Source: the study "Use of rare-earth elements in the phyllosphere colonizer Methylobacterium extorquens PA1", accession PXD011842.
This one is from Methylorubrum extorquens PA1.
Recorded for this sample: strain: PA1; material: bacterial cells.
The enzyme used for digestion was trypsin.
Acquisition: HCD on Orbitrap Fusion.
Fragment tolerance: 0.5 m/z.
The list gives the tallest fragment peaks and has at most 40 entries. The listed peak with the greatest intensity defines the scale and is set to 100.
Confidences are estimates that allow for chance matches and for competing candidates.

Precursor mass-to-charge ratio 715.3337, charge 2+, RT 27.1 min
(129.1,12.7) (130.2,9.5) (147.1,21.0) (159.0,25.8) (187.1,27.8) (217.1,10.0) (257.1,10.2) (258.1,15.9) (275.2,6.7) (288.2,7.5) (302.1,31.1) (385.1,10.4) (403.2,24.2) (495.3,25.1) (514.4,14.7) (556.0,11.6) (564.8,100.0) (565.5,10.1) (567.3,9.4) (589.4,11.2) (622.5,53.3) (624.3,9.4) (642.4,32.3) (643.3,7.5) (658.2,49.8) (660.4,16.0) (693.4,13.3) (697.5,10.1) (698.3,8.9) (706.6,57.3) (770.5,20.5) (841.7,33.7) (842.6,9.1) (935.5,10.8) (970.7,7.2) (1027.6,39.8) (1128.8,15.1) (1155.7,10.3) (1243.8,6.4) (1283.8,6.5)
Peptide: DADTGEAKFGYQK [almost certain, 99%]
Modifications: none | Monoisotopic mass: 1428.6521 Da | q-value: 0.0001 | Measured neutral mass: 1428.653 Da
Peak identities: y1-H2O+ at 129.1, y1+ at 147.1, a2+ at 159.0, b2+ at 187.1, y2-NH3+ at 258.1, y2+ at 275.2, b3+ at 302.1, b4-H2O+ at 385.1, b4+ at 403.2, y4+ at 495.3, y9++ at 514.4, y10-H2O++ at 556.0, y10++ at 564.8, b6+ at 589.4, y11++ at 622.5, y5-H2O+ at 624.3, y5+ at 642.4, y5+ iso1 at 643.3, y12++ at 658.2, b7+ at 660.4, precursor-H2O++ at 706.6, y6+ at 770.5, y7+ at 841.7, y7+ iso1 at 842.6, b9+ at 935.5, y8+ at 970.7, y9+ at 1027.6, y10+ at 1128.8, b11+ at 1155.7, y11+ at 1243.8, b12+ at 1283.8